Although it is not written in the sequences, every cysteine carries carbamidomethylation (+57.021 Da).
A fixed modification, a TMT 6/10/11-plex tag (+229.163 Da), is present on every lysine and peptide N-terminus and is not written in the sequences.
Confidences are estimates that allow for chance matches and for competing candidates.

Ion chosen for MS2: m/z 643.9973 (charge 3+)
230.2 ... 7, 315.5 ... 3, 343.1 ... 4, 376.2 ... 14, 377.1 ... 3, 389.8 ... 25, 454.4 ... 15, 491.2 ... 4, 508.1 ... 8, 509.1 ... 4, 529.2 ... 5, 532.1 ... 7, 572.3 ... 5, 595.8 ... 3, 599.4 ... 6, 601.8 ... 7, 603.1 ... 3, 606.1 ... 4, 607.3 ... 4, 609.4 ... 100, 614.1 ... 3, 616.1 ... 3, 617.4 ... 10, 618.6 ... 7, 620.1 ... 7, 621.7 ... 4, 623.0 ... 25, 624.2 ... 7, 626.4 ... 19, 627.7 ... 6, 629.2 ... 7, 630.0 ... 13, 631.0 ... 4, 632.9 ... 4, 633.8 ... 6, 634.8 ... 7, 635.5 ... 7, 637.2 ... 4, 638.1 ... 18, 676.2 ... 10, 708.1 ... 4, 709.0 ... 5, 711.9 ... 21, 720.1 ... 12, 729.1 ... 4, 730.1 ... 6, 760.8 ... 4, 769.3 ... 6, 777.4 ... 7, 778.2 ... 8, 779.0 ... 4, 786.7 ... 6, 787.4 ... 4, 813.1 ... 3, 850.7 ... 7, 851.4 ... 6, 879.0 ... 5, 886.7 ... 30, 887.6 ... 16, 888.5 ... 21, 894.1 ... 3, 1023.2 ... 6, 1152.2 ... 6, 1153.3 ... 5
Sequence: YDVTWEEMRDK, 99%
PTMs: only the fixed ones | Chemical formula: C80[13C]8H134N18[15N]2O26S | Error: -0.4 ppm | Matched intensity: 24% | Bonds covered: 6 of 10 | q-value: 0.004 | Source protein: ER membrane protein complex subunit 2 (Emc2, Q9CRD2) | Position in protein: 8-18 | Neutral mass: 1928.970 Da
Assignments:
mz,ion
376.2,y_1
491.2,y_2
778.2,y_4
389.8,y_4++
454.4,y_5++
711.9,y_9++
508.1,b_2
708.1,b_4
1023.2,b_6
720.1,b_9++
629.2,y_3-H2O
638.1,parent-H2O+++
377.1,y_1 M+1

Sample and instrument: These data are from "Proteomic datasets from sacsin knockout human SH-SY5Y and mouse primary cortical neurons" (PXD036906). The sample derives from Mus musculus. Digestion protease: trypsin. How were the ions fragmented? By CID. Fragment masses are of low resolution, good to about 0.5 m/z.